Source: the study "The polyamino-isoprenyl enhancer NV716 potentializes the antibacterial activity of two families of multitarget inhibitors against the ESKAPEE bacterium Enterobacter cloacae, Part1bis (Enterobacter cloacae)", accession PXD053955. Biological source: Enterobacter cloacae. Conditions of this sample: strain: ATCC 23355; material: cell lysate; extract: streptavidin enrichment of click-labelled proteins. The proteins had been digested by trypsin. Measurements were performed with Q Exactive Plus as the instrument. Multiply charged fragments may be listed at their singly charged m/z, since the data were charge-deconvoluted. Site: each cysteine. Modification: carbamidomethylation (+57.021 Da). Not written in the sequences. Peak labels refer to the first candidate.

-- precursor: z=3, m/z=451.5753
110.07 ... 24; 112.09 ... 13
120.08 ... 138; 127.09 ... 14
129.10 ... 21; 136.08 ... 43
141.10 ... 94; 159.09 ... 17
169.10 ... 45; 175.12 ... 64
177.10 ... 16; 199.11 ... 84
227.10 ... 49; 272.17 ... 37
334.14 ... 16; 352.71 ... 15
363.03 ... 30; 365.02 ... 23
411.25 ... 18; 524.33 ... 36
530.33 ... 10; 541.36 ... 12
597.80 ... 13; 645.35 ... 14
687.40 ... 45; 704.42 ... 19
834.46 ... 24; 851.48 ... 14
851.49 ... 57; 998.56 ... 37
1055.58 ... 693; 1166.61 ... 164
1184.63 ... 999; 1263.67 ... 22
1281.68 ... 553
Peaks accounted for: 1184.63 (y9+) | 1055.58 (y8+) | 1281.68 (y10+) | 1166.61 (y9-H2O+) | 120.08 (immonium F) | 141.10 (a2+) | 199.11 (internal-PE-CO) | 175.12 (y1+) | 851.49 (y6+) | 227.10 (internal-PE) | 687.40 (y5-NH3+) | 169.10 (b2+) | 136.08 (immonium Y) | 272.17 (y2+) | 998.56 (y7+) | 524.33 (y4-NH3+) | 834.46 (y6-NH3+) | 1263.67 (y10-H2O+) | 704.42 (y5+) | 411.25 (y3-NH3+) | 334.14 (internal-EGF) | 352.71 (y5++) | 112.09 (immonium R-NH3) | 541.36 (y4+)
Match: APEGFFYLRPR, 0.99
Modified residues: none | Elemental formula: C65H93N17O15 | Calculated mass: 1351.7037 Da | Precursor mass error: +0.3 ppm | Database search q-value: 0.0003 | Taxon: Enterobacter cloacae